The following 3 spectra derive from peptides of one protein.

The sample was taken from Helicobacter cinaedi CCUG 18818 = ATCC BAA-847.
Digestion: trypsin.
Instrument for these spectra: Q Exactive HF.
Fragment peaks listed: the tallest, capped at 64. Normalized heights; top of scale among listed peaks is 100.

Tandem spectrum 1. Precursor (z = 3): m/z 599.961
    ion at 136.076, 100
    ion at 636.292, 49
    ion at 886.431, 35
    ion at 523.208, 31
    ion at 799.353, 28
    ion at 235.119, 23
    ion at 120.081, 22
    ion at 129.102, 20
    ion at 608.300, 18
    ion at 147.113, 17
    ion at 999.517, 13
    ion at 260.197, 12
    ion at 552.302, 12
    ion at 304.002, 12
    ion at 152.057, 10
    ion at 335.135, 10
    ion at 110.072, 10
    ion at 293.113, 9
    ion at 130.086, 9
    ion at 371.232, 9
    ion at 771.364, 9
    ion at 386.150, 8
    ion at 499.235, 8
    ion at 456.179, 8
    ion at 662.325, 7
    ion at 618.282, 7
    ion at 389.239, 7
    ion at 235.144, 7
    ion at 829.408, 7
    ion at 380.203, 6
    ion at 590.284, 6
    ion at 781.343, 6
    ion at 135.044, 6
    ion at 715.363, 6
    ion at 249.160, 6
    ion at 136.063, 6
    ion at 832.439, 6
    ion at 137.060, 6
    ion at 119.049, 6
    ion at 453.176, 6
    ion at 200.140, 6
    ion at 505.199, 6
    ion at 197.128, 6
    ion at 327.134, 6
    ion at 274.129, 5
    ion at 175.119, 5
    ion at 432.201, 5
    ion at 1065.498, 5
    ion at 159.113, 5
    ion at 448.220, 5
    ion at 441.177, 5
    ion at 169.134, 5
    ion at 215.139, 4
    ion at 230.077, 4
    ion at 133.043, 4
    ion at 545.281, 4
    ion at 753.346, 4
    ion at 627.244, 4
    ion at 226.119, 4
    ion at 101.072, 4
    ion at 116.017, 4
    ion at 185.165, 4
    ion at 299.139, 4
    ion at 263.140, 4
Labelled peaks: 147.113 -> y(1) +K | 260.197 -> y(2) +I | 389.239 -> y(3) +E | 552.302 -> y(4) +Y | 715.363 -> y(5) +Y | 829.408 -> y(6) +N | 886.431 -> y(7) +G | 999.517 -> y(8) +L | 235.119 -> b(2) +HP | 523.208 -> b(5) +GAC(cam) | 636.292 -> b(6) +L | 799.353 -> b(7) +Y | 129.102 -> y(1)-H2O | 130.086 -> y(1)-NH3 | 371.232 -> y(3)-H2O | 274.129 -> b(3)-H2O | 505.199 -> b(5)-H2O | 618.282 -> b(6)-H2O | 781.343 -> b(7)-H2O | 1065.498 -> b(10)-H2O | 608.300 -> a(6) | 771.364 -> a(7) | 226.119 -> internal-PGA | 293.113 -> internal-YE | 299.139 -> internal-YY-CO | 327.134 -> internal-YY | 335.135 -> internal-GNY | 386.150 -> internal-PGAC(cam) | 441.177 -> internal-NYY | 448.220 -> internal-YLGN | 456.179 -> internal-YYE | 499.235 -> internal-PGAC(cam)L | 110.072 -> immonium H | 133.043 -> immonium C(cam) | 136.076 -> immonium Y
What it could be: {"HPGAC(cam)LYLGNYYEIK": 0.99}

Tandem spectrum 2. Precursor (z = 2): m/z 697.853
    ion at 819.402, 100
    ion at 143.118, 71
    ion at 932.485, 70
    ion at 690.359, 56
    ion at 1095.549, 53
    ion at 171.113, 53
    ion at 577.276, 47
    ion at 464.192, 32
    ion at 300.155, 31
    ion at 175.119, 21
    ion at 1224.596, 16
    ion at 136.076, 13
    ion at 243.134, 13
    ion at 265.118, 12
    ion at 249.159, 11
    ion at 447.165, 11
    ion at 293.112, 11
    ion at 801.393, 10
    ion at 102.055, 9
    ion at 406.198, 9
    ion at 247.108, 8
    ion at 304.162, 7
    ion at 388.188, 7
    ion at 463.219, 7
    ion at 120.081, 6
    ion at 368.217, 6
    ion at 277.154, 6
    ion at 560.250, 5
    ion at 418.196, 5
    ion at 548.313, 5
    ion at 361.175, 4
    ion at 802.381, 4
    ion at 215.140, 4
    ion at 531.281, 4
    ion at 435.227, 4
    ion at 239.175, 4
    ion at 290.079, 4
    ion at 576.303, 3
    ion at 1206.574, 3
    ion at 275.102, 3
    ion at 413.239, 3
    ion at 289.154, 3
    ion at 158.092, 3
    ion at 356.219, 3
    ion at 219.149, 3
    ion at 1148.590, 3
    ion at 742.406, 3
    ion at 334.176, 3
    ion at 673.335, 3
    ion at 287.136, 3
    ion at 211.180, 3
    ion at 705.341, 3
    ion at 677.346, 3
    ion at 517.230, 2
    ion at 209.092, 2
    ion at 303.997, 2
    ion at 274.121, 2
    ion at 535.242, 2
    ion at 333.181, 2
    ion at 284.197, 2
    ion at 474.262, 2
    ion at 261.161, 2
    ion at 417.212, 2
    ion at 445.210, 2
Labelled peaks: 175.119 -> y(1) +R | 304.162 -> y(2) +E | 464.192 -> y(3) +C(cam) | 577.276 -> y(4) +L | 690.359 -> y(5) +I | 819.402 -> y(6) +E | 932.485 -> y(7) +L | 1095.549 -> y(8) +Y | 1224.596 -> y(9) +E | 171.113 -> b(2) +GL | 300.155 -> b(3) +E | 463.219 -> b(4) +Y | 576.303 -> b(5) +L | 705.341 -> b(6) +E | 158.092 -> y(1)-NH3 | 287.136 -> y(2)-NH3 | 447.165 -> y(3)-NH3 | 560.250 -> y(4)-NH3 | 673.335 -> y(5)-NH3 | 801.393 -> y(6)-H2O | 802.381 -> y(6)-NH3 | 1206.574 -> y(9)-H2O | 445.210 -> b(4)-H2O | 143.118 -> a(2) | 677.346 -> a(6) | 215.140 -> internal-LE-CO | 243.134 -> internal-LE | 249.159 -> internal-YL-CO | 265.118 -> internal-EY-CO | 274.121 -> internal-LC(cam) | 275.102 -> internal-EY-H2O | 277.154 -> internal-YL | 290.079 -> internal-C(cam)E | 293.112 -> internal-EY | 356.219 -> internal-LEI | 388.188 -> internal-LEY-H2O | 406.198 -> internal-LEY | 535.242 -> internal-EYLE | 102.055 -> immonium E | 136.076 -> immonium Y
What it could be: {"GLEYLEILC(cam)ER": 0.99}

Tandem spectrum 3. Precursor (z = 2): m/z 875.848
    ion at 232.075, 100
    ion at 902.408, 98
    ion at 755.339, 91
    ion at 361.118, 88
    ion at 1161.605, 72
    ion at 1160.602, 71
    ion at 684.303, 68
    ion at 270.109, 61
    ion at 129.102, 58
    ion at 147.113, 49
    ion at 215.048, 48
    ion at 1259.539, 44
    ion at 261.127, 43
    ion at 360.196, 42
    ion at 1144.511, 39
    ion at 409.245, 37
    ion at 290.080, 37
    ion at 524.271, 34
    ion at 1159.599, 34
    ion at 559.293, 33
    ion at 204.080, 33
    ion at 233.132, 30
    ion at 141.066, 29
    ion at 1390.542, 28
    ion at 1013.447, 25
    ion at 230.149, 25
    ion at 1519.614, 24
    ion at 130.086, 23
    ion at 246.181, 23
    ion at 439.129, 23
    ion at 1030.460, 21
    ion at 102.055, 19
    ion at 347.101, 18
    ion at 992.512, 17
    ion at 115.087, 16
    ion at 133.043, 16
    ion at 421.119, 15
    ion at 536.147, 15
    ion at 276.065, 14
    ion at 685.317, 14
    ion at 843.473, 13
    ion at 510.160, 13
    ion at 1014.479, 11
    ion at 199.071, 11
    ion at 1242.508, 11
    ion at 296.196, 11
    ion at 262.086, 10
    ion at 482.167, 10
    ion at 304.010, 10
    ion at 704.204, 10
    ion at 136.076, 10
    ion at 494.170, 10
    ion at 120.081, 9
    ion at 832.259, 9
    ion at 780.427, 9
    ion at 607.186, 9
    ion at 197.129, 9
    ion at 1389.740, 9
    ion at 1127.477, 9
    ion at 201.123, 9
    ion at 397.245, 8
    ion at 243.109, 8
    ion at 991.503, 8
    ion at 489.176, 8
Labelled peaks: 147.113 -> y(1) +K | 246.181 -> y(2) +V | 409.245 -> y(3) +Y | 524.271 -> y(4) +D | 684.303 -> y(5) +C(cam) | 755.339 -> y(6) +A | 902.408 -> y(7) +F | 1030.460 -> y(8) +Q | 1144.511 -> y(9) +N | 1259.539 -> y(10) +D | 1519.614 -> y(12) +EM | 232.075 -> b(2) +AC(cam) | 361.118 -> b(3) +E | 607.186 -> b(5) +MD | 129.102 -> y(1)-H2O | 130.086 -> y(1)-NH3 | 1013.447 -> y(8)-NH3 | 1127.477 -> y(9)-NH3 | 1242.508 -> y(10)-NH3 | 704.204 -> b(6)-NH3 | 832.259 -> b(7)-NH3 | 204.080 -> a(2) | 243.109 -> internal-NQ | 262.086 -> internal-C(cam)E-CO | 276.065 -> internal-C(cam)D | 290.080 -> internal-C(cam)E | 347.101 -> internal-AC(cam)D | 421.119 -> internal-C(cam)EM | 439.129 -> internal-C(cam)DY | 489.176 -> internal-MDNQ | 494.170 -> internal-FAC(cam)D | 536.147 -> internal-C(cam)EMD | 102.055 -> immonium E | 120.081 -> immonium F | 133.043 -> immonium C(cam) | 136.076 -> immonium Y
What it could be: {"AC(cam)EMDNQFAC(cam)DYVK": 0.99}

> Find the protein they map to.
Beta-lactamase (HCBAA847_0354, A0AAI8QFH2).

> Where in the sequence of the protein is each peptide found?
HPGACLYLGNYYEIK (72-86), GLEYLEILCER (143-153), ACEMDNQFACDYVK (229-242).

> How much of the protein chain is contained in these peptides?
covered=40; length=245 residues; coverage=16%